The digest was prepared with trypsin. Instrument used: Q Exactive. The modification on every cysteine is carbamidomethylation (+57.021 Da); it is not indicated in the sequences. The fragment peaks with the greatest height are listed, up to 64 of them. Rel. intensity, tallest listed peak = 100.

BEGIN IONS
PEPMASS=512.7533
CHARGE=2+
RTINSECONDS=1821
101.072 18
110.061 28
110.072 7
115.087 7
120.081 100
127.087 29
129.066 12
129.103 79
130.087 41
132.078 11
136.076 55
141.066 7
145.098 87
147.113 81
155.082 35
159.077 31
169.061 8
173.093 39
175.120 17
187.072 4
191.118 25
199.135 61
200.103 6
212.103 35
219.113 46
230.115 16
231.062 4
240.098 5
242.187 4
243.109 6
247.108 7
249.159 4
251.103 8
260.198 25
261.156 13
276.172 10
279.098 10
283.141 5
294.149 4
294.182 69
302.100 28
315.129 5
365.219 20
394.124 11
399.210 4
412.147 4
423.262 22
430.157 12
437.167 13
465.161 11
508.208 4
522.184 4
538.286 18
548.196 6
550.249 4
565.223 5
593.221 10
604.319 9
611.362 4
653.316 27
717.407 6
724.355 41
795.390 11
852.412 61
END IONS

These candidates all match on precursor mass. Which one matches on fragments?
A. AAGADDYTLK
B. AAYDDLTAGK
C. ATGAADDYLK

Answer: C

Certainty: 99%
Peaks accounted for: 101.072 int GA-CO | 129.066 int GA | 129.103 y1-H2O | 130.087 y1-NH3 | 136.076 immonium Y | 141.066 int TG-H2O | 145.098 a2 | 147.113 y1 | 155.082 b2-H2O | 159.077 int TG | 173.093 b2 | 187.072 int AD | 200.103 int GAA | 212.103 b3-H2O | 230.115 b3 | 231.062 int DD | 242.187 y2-H2O | 251.103 int DY-CO | 260.198 y2 | 279.098 int DY | 283.141 b4-H2O | 302.100 int ADD | 315.129 int GAAD | 394.124 int DDY | 423.262 y3 | 465.161 int ADDY | 538.286 y4 | 653.316 y5 | 724.355 y6 | 795.390 y7 | 852.412 y8